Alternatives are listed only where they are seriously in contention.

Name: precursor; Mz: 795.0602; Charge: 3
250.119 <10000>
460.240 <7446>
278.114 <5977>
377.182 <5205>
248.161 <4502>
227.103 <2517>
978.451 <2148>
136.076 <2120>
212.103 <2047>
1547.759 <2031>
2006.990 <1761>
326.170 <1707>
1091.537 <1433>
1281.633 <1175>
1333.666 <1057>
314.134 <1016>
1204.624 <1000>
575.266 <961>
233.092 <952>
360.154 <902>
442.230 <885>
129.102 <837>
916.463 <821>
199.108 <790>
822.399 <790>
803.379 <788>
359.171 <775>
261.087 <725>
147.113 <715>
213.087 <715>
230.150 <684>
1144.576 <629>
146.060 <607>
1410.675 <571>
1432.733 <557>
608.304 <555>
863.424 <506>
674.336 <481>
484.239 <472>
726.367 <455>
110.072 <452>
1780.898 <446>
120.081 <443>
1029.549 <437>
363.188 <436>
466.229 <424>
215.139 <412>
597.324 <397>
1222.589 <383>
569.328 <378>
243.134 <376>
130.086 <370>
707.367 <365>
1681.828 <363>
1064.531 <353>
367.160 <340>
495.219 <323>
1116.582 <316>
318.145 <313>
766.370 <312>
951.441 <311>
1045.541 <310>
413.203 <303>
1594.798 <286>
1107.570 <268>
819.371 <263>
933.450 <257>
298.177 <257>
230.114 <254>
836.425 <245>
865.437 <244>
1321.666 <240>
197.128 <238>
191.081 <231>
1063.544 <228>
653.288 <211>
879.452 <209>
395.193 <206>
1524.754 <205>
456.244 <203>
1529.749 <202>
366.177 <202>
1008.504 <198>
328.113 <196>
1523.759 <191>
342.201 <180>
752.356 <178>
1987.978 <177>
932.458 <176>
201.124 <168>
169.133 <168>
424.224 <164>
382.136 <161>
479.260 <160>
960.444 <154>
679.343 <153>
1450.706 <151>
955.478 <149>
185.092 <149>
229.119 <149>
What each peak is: 110.072 = imm(H), 129.102 = y1-H2O, 130.086 = y1-NH3, 136.076 = imm(Y), 147.113 = y1, 169.133 = internal VP-CO, 185.092 = internal DP-CO, 197.128 = internal VP, 199.108 = internal PE-CO, 201.124 = internal EV-CO, 213.087 = internal DP, 215.139 = internal LE-CO, 227.103 = internal PE, 229.119 = internal EV, 230.150 = y2-H2O, 243.134 = internal LE, 248.161 = y2, 250.119 = a2, 261.087 = b2-NH3, 278.114 = b2, 314.134 = internal PDT, 326.170 = internal VPE, 328.113 = internal DPD, 342.201 = internal DII, 359.171 = b3-H2O, 360.154 = b3-NH3, 363.188 = y3, 366.177 = internal HDI, 377.182 = b3, 382.136 = internal EHD, 413.203 = internal PEVS, 442.230 = y4-H2O, 460.240 = y4, 479.260 = internal HDII, 484.239 = internal PEVSA, 495.219 = internal LEHD, 575.266 = y5, 597.324 = internal PEVSAL, 674.336 = y6, 803.379 = y7, 916.463 = y8, 955.478 = y17^2, 1029.549 = y9, 1144.576 = y10, 1281.633 = y11, 1410.675 = y12, 1523.759 = y13, 1524.754 = y13 M+1, 1594.798 = y14, 1681.828 = y15, 1780.898 = y16, 2006.990 = y18
Putative peptide: NYVPEVSALEHDIIEVDPDTK
Match confidence: confident
Modifications: none
Theoretical neutral mass: 2382.1591 Da
Error: -0.1 ppm
Bonds covered: 19 of 20
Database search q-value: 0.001
Neutral mass: 2382.159 Da
Specificity: one end was not made by the enzyme
Residues whose order the peaks leave open: N1-Y2

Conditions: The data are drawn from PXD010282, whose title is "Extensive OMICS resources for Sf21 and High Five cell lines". Species listed for the study: Spodoptera frugiperda and Trichoplusia ni. The sample: strain: Sf21; material: cells; extract: tryptic peptides, high pH reversed-phase prefractionated; method: MaxQuant Andromeda peak list, HCD FTMS. The protease here was trypsin. The peak lists were processed by MaxQuant, which moves fragments of known charge to their 1+ m/z.